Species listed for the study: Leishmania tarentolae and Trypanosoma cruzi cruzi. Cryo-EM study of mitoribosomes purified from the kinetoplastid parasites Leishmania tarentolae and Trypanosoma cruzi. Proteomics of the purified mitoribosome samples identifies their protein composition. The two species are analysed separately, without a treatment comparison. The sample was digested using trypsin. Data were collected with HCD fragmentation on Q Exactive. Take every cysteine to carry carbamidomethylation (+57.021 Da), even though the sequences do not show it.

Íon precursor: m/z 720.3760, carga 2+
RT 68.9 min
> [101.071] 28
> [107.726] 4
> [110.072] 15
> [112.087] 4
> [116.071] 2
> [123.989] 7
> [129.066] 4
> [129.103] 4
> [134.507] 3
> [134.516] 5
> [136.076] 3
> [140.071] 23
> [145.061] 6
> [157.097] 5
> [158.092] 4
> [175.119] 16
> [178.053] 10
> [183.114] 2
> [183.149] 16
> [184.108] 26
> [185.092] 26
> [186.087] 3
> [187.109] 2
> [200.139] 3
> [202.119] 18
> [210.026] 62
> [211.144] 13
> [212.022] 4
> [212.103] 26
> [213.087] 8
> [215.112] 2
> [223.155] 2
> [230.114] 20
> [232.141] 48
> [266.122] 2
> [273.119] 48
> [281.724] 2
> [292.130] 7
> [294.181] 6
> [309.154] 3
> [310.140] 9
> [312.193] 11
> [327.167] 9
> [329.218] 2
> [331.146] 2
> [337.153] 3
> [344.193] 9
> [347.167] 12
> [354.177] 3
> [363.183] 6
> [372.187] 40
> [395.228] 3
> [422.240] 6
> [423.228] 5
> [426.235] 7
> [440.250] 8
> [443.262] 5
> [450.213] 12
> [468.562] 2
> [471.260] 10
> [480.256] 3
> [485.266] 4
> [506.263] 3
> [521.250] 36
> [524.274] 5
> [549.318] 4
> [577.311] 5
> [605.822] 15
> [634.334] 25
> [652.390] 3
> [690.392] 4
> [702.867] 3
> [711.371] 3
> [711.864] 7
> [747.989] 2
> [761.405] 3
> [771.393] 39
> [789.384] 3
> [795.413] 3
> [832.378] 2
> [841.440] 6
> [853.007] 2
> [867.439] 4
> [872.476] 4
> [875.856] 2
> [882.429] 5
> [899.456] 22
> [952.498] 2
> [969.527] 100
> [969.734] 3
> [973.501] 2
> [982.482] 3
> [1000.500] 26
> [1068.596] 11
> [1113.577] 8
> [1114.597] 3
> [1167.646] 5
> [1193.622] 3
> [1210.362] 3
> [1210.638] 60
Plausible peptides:
#1 QTPLTQHIASMGR	0.99
Calculated mass: 1438.7351 Da | Mass error: +1.6 ppm | Bonds covered: 11 of 12 | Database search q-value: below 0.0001 | From protein: Uncharacterized protein (LtaPh_3215351, A0A640KQ23) | Species: Leishmania tarentolae | Order not fixed by the main ion series: Q1-T2
Fragment ions: {"a1": 101.07, "imm(H)": 110.07, "imm(R-17)": 112.09, "y1-17": 158.09, "y1": 175.12, "internal PL-28": 183.15, "a2": 202.12, "internal PL": 211.14, "b2-18": 212.10, "b2-17": 213.09, "y2-17": 215.11, "b2": 230.11, "y2": 232.14, "internal TPL-18": 294.18, "b3-18": 309.15, "b3-17": 310.14, "internal TPL": 312.19, "b3": 327.17, "y3": 363.18, "b4-18": 422.24, "b4-17": 423.23, "b4": 440.25, "y4": 450.21, "internal LTQH": 480.26, "y5": 521.25, "b5-17": 524.27, "internal PLTQH": 577.31, "y11(2+)": 605.82, "y6": 634.33, "internal PLTQHI": 690.39, "prec-18(2+)": 711.37, "prec-17(2+)": 711.86, "y7": 771.39, "b7-17": 789.38, "y8-17": 882.43, "y8": 899.46, "y9-18": 982.48, "y9": 1000.50, "y10": 1113.58, "y11": 1210.64}